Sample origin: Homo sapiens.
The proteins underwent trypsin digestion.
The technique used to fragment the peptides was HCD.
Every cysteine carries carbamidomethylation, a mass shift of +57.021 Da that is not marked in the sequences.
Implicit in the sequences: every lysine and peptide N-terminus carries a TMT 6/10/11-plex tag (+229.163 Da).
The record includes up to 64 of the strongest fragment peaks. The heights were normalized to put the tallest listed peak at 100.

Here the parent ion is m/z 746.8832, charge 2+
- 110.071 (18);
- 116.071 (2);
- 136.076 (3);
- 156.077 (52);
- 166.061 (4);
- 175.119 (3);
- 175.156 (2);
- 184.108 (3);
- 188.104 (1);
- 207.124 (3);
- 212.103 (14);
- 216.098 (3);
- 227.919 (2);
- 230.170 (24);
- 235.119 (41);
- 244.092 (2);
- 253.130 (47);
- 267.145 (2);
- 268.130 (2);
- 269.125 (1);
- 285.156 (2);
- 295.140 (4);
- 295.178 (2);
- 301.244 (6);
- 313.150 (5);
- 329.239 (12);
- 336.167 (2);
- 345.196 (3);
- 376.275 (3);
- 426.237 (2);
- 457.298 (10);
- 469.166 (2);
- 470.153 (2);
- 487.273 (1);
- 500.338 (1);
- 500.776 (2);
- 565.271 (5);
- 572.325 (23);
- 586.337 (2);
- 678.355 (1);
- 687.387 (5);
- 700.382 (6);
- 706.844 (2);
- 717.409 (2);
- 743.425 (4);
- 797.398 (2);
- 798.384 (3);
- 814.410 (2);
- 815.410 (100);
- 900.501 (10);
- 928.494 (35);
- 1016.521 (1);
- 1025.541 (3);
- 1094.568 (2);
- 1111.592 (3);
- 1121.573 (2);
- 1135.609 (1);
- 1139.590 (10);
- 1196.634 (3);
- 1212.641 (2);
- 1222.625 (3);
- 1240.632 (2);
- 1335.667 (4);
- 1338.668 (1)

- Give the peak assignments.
  156.077 (y1 +H); 253.130 (y2 +P); 565.271 (y5 +PNT); 678.355 (y6 +L); 329.239 (b1 +V); 457.298 (b2 +Q); 572.325 (b3 +D); 700.382 (b4 +Q); 815.410 (b5 +D); 928.494 (b6 +L); 1025.541 (b7 +P); 1139.590 (b8 +N); 1240.632 (b9 +T); 235.119 (y2-18); 336.167 (y3-18); 797.398 (b5-18); 798.384 (b5-17); 1121.573 (b8-18); 1222.625 (b9-18); 301.244 (a1); 900.501 (a6); 1111.592 (a8); 1212.641 (a9); 184.108 (internal-PN-28); 188.104 (internal-NT-28); 212.103 (internal-PN); 216.098 (internal-NT); 244.092 (internal-QD); 295.140 (internal-PNT-18); 313.150 (internal-PNT); 426.237 (internal-LPNT); 110.071 (imm H); 230.170 (tag ion)

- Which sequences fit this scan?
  {"VQDQDLPNTPH": "99%"}